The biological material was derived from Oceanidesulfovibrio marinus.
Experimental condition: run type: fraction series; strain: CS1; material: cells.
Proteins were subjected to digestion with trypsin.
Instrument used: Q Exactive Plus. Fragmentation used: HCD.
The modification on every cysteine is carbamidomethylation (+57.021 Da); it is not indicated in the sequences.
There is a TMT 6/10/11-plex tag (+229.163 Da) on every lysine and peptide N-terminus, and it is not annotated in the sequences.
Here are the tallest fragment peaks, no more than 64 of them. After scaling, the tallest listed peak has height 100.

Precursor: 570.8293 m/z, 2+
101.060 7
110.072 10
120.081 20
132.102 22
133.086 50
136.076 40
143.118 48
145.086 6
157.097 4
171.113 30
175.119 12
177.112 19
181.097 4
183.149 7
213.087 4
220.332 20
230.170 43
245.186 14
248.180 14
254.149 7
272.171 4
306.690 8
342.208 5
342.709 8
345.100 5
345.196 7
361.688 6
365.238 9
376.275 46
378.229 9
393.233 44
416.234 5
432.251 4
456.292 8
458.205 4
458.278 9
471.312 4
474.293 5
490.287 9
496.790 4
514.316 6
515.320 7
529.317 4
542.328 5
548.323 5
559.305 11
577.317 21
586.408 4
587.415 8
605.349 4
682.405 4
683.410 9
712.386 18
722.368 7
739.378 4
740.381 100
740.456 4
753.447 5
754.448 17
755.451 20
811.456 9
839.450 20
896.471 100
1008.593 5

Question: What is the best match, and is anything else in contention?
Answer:
1) YPSYVGLL (prob. 99%)

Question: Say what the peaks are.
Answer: y1 = 132.10; imm Y = 136.08; internal-GL-28 = 143.12; internal-VG = 157.10; internal-GL = 171.11; whole tag = 230.17; y2 = 245.19; a1 = 365.24; b1 = 393.23; b2 = 490.29; b3-18 = 559.31; b3 = 577.32; a4 = 712.39; b4-18 = 722.37; b4 = 740.38; a5 = 811.46; b5 = 839.45; b6 = 896.47

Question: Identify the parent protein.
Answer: Aminotransferase (DQK91_06245, A0A6P1ZI72), residues 67 to 74.